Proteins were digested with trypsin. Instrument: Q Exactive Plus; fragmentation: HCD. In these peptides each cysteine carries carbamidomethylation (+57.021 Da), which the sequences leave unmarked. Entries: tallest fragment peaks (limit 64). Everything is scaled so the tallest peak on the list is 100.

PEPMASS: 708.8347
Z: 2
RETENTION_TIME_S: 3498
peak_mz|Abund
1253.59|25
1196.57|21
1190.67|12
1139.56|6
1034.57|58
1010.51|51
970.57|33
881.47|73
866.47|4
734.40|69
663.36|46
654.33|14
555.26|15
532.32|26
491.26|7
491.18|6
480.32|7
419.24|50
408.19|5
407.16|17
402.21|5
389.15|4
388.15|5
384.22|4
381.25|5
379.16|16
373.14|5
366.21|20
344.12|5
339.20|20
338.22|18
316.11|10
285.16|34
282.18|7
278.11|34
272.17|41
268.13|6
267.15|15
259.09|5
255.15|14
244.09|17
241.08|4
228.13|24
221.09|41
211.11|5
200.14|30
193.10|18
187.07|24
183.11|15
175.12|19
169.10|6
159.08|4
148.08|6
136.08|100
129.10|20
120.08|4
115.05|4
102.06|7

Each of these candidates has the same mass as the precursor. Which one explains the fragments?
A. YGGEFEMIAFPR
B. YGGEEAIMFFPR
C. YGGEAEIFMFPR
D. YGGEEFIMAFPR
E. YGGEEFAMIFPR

E = YGGEEFAMIFPR. Match counts for b and y ions: 11 for A, 11 for B, 10 for C, 12 for D and 14 for E.

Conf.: 99%
Annotation: imm E at 102.06 | internal GG at 115.05 | imm F at 120.08 | imm Y at 136.08 | internal GE-CO at 159.08 | y1 at 175.12 | internal GE at 187.07 | a2 at 193.10 | b2 at 221.09 | internal EE-H2O at 241.08 | internal GGE at 244.09 | y2-NH3 at 255.15 | internal EE at 259.09 | y2 at 272.17 | b3 at 278.11 | internal GEE at 316.11 | internal GGEE at 373.14 | a4 at 379.16 | b4-H2O at 389.15 | y3-NH3 at 402.21 | b4 at 407.16 | y3 at 419.24 | y4 at 532.32 | y5 at 663.36 | y6 at 734.40 | y7 at 881.47 | y8 at 1010.51 | y9 at 1139.56 | y10 at 1196.57 | y11 at 1253.59
Further peaks fit a co-eluting peptide: QVGVPALVVFM[+15.9949]NK, 2+, precursor 709.40. Ions: b2 at 228.13 | b3 at 285.16 | b4 at 384.22 | y3 at 408.19 | y4 at 555.26 | y5 at 654.33 | y9 at 1034.57 | y11 at 1190.67